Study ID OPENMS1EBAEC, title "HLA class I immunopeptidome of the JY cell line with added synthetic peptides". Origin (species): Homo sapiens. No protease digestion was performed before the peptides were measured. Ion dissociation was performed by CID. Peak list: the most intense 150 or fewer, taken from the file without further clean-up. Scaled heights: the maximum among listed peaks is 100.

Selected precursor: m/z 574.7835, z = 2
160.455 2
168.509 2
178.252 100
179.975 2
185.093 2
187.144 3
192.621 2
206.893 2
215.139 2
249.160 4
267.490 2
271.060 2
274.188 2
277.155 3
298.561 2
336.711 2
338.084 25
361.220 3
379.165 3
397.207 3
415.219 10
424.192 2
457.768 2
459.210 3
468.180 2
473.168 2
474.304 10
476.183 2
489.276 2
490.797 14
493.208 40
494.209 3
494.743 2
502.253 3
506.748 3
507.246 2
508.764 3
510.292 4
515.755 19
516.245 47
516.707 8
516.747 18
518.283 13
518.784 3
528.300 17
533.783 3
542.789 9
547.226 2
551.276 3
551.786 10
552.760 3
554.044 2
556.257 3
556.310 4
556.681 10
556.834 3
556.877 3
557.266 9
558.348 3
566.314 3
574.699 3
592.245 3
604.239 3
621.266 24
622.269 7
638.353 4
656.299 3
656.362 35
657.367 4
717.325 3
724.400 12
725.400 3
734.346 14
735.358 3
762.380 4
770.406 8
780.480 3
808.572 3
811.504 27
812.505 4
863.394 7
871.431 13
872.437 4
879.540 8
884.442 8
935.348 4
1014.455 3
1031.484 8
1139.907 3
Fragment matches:
379.165 → y3 +NM(+15.99)V
493.208 → y4 +N
621.266 → y5 +Q
734.346 → y6 +L
863.394 → y7 +E
215.139 → b2 +TL
415.219 → b4 +AE
528.300 → b5 +L
656.362 → b6 +Q
770.406 → b7 +N
884.442 → b8 +N
1031.484 → b9 +M(+15.99)
476.183 → y4-NH3
557.266 → y5-CH4SO
604.239 → y5-NH3
717.325 → y6-NH3
397.207 → b4-H2O
510.292 → b5-H2O
638.353 → b6-H2O
1014.455 → b9-NH3
187.144 → a2
542.789 → parent-CH4SO^2
494.209 → y4 M+1
622.269 → y5 M+1
657.367 → b6 M+1
Suggested sequence: TLAELQNNM(+15.99)V, near certain
Mods: oxidation on M9; Chemical formula: C47H81N13O18S; Calculated mass: 1147.5543 Da; Matched intensity: 33%; Backbone bonds with an ion: 8 of 9; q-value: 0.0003; Species: Homo sapiens; Neutral mass: 1147.552 Da; Stretches of unproven order: T1-L2
Apparently also in the isolation window: YIM(+15.99)SYISRV, 2+, precursor 574.29. Ions: y2 274.188, b2 277.155, y3 361.220, b3 424.192, y4 474.304, y6 724.400, y7 871.431